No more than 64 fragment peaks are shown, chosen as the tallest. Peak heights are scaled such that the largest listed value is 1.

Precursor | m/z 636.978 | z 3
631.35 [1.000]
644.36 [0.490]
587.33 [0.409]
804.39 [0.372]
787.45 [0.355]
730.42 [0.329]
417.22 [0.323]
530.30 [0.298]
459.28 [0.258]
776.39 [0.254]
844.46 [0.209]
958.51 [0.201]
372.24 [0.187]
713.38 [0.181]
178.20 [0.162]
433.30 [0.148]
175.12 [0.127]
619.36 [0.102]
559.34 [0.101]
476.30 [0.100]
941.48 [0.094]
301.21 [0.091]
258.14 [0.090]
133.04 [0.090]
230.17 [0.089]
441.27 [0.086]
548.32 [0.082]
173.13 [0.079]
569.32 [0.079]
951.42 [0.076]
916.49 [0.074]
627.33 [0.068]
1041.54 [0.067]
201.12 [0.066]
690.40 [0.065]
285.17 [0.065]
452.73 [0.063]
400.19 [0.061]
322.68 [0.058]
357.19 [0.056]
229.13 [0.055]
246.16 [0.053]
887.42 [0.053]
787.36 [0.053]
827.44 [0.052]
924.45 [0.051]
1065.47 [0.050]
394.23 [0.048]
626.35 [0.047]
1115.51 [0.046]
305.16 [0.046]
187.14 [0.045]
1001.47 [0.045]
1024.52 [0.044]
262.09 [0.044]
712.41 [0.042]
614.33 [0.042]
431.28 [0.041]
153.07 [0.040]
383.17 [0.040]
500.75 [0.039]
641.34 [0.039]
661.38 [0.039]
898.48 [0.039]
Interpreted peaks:
* 133.04 = immonium C(cam)
* 173.13 = internal-VT-28
* 175.12 = y1
* 201.12 = internal-VT
* 229.13 = y2-17
* 230.17 = whole tag
* 246.16 = y2
* 262.09 = internal-M[Oxidation]N
* 301.21 = b1
* 372.24 = b2
* 400.19 = y4-17
* 417.22 = y4
* 431.28 = a3
* 441.27 = b3-18
* 459.28 = b3
* 530.30 = y5
* 559.34 = a4
* 569.32 = b4-18
* 587.33 = b4
* 614.33 = y6-17
* 626.35 = b5-18
* 627.33 = b5-17
* 631.35 = y6
* 644.36 = b5
* 712.41 = y7-18
* 730.42 = y7
* 776.39 = a6
* 787.36 = b6-17
* 804.39 = b6
* 827.44 = y8-17
* 844.46 = y8
* 887.42 = b7-64
* 941.48 = y9-17
* 951.42 = b7
* 958.51 = y9
* 1001.47 = b8-64
* 1041.54 = y10-64
* 1065.47 = b8
* 1115.51 = b9-64
Peptide call: [TMT6plex]-AASQGC[Carbamidomethyl]M[Oxidation]NNVTLGNAR 0.99
PTMs: a TMT 6/10/11-plex tag on the N-terminus, carbamidomethylation on C6 and oxidation on M7; Molecular formula: C72[13C]4H130N25[15N]O27S2; Monoisotopic mass: 1907.9145 Da; Share of listed intensity explained: 75%; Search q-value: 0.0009; Protein match: 5-oxoprolinase (Oplah, Q8K010); Residues whose order the peaks leave open: G13-N14

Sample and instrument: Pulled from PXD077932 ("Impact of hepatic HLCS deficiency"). The origin of the sample is Mus musculus. Experimental condition: run type: fraction series; material: liver; genotype: Hlcs floxed; time: 24 h fasted; tmt mix: eGFP-injected control and iCre-injected Hlcs liver knockout; fraction: 24. Digest: trypsin. Fragmentation: HCD; instrument: Orbitrap Fusion Lumos.